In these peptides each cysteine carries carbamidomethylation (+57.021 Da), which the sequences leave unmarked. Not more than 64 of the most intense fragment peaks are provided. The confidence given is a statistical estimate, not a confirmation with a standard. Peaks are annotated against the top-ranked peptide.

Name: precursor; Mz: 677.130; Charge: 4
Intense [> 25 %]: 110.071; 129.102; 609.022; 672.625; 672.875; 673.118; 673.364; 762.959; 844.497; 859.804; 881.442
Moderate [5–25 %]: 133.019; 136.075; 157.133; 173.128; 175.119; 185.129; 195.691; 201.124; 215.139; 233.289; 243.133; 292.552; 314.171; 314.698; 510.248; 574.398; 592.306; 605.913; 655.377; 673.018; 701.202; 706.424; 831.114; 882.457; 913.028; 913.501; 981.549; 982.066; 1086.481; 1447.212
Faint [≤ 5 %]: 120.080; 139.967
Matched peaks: 110.071 (imm H) | 136.075 (imm Y) | 157.133 (internal-AI-CO) | 175.119 (y1+) | 185.129 (internal-AI) | 215.139 (internal-LE-CO) | 243.133 (internal-LE) | 314.171 (internal-LEA) | 314.698 (y5++) | 609.022 (y15+++) | 672.625 (parent-H2O++++) | 672.875 (parent-NH3++++) | 706.424 (y12++) | 762.959 (y13++) | 844.497 (y14++) | 859.804 (y22+++) | 881.442 (b8+) | 913.028 (y15++) | 981.549 (y16++)
What it could be: {"KSENTAIHHYLEALKVKDRSPLR": 0.90}
PTMs: none | Elemental formula: C119H197N37O35 | Theoretical neutral mass: 2704.4773 Da | Explained intensity: 60% | Taxon: Homo sapiens | Order taken from the database: S2-I7, E12-D18, R19-L22

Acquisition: This sample is of Homo sapiens origin. Peptides were generated by digestion with trypsin. Fragmentation was done with HCD.